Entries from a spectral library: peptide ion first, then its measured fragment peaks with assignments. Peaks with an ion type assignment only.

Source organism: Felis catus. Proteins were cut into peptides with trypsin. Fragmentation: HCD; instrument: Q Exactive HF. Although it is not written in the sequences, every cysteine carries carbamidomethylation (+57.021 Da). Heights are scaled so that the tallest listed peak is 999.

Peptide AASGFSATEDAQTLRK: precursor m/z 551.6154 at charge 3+
115.087	453	a2
120.081	999	F immonium
129.102	218	y1-H2O
130.087	126	y1-NH3
131.082	96	int. AS-CO
143.082	346	b2
145.061	65	int. SG
147.113	190	y1
159.077	134	int. AS
177.102	108	int. GF-CO
187.144	65	int. TL-CO
197.129	111	int. TL-H2O
198.088	72	int. ASG-H2O
205.097	67	int. GF
207.113	61	int. FS-CO
215.139	140	int. TL
216.098	54	int. ASG
217.100	92	int. FS-H2O
231.097	56	int. TE
235.108	141	int. FS
274.119	103	int. SGF-H2O
292.129	268	int. SGF
416.297	59	y3
517.349	136	y4
531.284	134	y9 2+
566.800	56	y10 2+
610.320	141	y11 2+
645.412	65	y5
716.444	216	y6
831.469	185	y7
960.515	162	y8
1061.559	244	y9
1132.590	103	y10
1219.630	118	y11
Estimated confidence: near certain

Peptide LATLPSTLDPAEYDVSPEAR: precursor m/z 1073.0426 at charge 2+
155.082	42	int. AT-H2O
167.081	42	int. PS-H2O
169.098	82	int. PA
173.092	61	int. AT
175.120	82	y1
183.149	146	int. LP-CO
185.093	72	int. PS
185.129	280	b2
187.145	74	int. TL-CO
197.129	57	int. TL-H2O
199.108	55	int. PE-CO
211.144	61	int. LP
215.140	53	int. TL
227.102	308	int. PE
246.156	148	y2
268.166	575	b3-H2O
286.176	438	b3
381.251	49	b4-H2O
472.254	64	y4
514.253	365	int. PSTLD
559.279	87	y5
658.354	312	y6
936.438	147	y8
1136.521	56	y10
1233.579	999	y11
1348.589	73	y12
1562.726	51	y14
1746.823	410	y16
Estimated confidence: near certain

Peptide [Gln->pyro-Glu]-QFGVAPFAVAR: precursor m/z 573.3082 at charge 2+
84.045	65	a1
101.072	50	Q immonium
112.087	30	R-NH3 immonium
120.081	963	F immonium
129.102	811	int. GV-CO
141.103	68	int. AP-CO
143.118	40	int. VA-CO
157.097	67	int. GV
158.093	55	y1-NH3
169.098	58	int. AP
171.113	47	int. VA
175.119	295	y1
217.134	144	int. PF-CO
228.134	32	int. GVA
229.133	66	y2-NH3
231.114	115	a2
242.151	39	int. AVA
245.129	143	int. PF
246.157	105	y2
259.108	230	b2
288.136	56	a3
316.128	56	b3
316.166	259	int. APF
325.188	35	int. GVAP
330.695	228	y6 2+
345.224	90	y3
387.202	653	int. APFA
416.262	190	y4
486.268	47	int. PFAVA
563.332	189	y5
643.357	51	y6-NH3
660.383	999	y6
714.397	31	y7-NH3
731.420	562	y7
Estimated confidence: near certain